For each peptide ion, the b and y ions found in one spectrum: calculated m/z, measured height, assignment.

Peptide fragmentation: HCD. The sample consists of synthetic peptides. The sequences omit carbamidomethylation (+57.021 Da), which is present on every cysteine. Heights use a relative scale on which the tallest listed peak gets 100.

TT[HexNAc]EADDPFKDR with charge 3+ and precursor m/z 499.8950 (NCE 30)
175.119 8 y1
290.146 8 y2
331.685 18 y5++
389.198 7 y6++
418.241 6 y3
446.712 6 y7++
482.230 20 y8++
546.751 36 y9++
565.309 5 y4
662.362 100 y5
777.389 22 y6
892.416 26 y7
963.453 35 y8
1092.496 34 y9

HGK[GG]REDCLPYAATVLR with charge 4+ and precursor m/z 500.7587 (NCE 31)
175.119 16 y1
195.088 3 b2
219.116 2 b3++
244.663 3 y4++
288.203 20 y2
387.271 31 y3
403.193 19 b9+++
419.202 5 b6++
445.758 3 y8++
488.319 64 y4
499.217 23 b7++
555.759 100 b8++
559.356 64 y5
582.316 3 y10++
604.285 30 b9++
630.393 58 y6
685.817 61 b10++
721.336 37 b11++
756.854 11 b12++
793.457 13 y7
807.378 3 b13++
890.509 6 y8
1110.511 3 b8

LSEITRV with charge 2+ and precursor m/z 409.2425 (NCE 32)
118.086 2 y1
201.123 11 b2
274.187 4 y2
330.166 3 b3
375.235 20 y3
488.319 36 y4
617.362 57 y5
704.394 100 y6

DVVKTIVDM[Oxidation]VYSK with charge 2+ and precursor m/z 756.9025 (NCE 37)
147.113 28 y1
215.103 100 b2
234.145 51 y2
314.171 13 b3
397.208 58 y3
442.266 2 b4
496.277 13 y4
543.314 20 b5
600.321 11 y10++
643.312 19 y5
656.398 11 b6
755.466 6 b7
758.339 17 y6
857.407 25 y7
870.493 18 b8
970.491 15 y8
1017.529 7 b9
1071.539 35 y9
1199.634 10 y10